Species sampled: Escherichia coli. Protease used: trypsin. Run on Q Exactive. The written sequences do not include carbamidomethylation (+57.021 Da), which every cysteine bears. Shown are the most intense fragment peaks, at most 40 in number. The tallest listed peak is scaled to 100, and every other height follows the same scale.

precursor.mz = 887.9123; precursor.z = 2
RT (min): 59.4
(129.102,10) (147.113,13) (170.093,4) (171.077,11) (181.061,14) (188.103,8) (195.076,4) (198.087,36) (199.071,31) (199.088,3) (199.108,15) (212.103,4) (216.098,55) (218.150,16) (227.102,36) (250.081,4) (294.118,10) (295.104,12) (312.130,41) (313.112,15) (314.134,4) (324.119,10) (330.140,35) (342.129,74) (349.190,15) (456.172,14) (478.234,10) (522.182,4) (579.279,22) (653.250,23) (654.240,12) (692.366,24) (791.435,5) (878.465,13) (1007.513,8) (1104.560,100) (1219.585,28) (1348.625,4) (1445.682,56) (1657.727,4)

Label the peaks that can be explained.
129.102 y1-H2O | 147.113 y1 | 188.103 a2 | 198.087 b2-H2O | 199.071 b2-NH3 | 199.108 PE-CO internal | 212.103 NP internal | 216.098 b2 | 218.150 y2 | 227.102 PE internal | 312.130 b3-H2O | 313.112 b3-NH3 | 314.134 PES internal | 324.119 PED-H2O internal | 330.140 b3 | 342.129 PED internal | 349.190 y3 | 456.172 NPED internal | 478.234 y4 | 579.279 y5 | 653.250 b6-H2O | 654.240 b6-NH3 | 692.366 y6 | 791.435 y7 | 878.465 y8 | 1007.513 y9 | 1104.560 y10 | 1219.585 y11 | 1348.625 y12 | 1445.682 y13

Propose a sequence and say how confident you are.
QSNPEDPESVLTEMAK
Chance of being right: 0.99
Competing matches: none

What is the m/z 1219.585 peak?
m/z 1219.585, ion y11, the last 11 residues (DPESVLTEMAK), charge 1+.

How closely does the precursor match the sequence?
Error in ppm: +0.5 (calculated m/z 887.9118).

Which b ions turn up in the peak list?
b2 and b3.

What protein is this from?
Oxidoreductase UcpA (ucpA, Q8XBJ4), residues 199 to 214.